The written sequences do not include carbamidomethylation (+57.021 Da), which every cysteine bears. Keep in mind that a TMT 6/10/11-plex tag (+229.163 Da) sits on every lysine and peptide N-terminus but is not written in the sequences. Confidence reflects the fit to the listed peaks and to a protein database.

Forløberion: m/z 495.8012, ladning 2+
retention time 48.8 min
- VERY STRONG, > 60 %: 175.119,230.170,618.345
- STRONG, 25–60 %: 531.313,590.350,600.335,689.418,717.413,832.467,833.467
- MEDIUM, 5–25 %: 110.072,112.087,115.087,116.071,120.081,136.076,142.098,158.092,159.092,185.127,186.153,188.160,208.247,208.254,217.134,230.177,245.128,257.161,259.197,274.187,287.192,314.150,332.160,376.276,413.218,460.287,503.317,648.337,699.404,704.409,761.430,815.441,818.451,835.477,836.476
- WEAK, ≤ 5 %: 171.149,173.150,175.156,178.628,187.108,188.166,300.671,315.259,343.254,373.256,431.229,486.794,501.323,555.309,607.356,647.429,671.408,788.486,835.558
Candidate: GPFSVVR
Conf.: confident, 99%
Mods: only the fixed ones | Monoisotopic mass: 989.5861 Da | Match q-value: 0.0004 | Protein's organism: Homo sapiens | Observed mass: 989.588 Da | Order taken from the database: none
What each peak is: 112.087: immonium R-17; 120.081: immonium F; 158.092: y1-17; 175.119: y1; 187.108: int SV; 217.134: int PF-28; 230.170: cleaved tag; 245.128: int PF; 257.161: y2-17; 259.197: a1; 274.187: y2; 287.192: b1; 314.150: int PFS-18; 332.160: int PFS; 373.256: y3; 431.229: int PFSV; 460.287: y4; 486.794: prec-18^2; 503.317: a3; 531.313: b3; 590.350: a4; 600.335: b4-18; 607.356: y5; 618.345: b4; 689.418: a5; 699.404: b5-18; 704.409: y6; 717.413: b5

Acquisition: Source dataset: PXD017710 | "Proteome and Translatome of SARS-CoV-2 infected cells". The sample material stems from Homo sapiens. Sample conditions: run type: fraction series; material: cells; fraction: 7. For digestion, trypsin was used. Tandem mass spectra were obtained on Q Exactive HF by means of HCD fragmentation.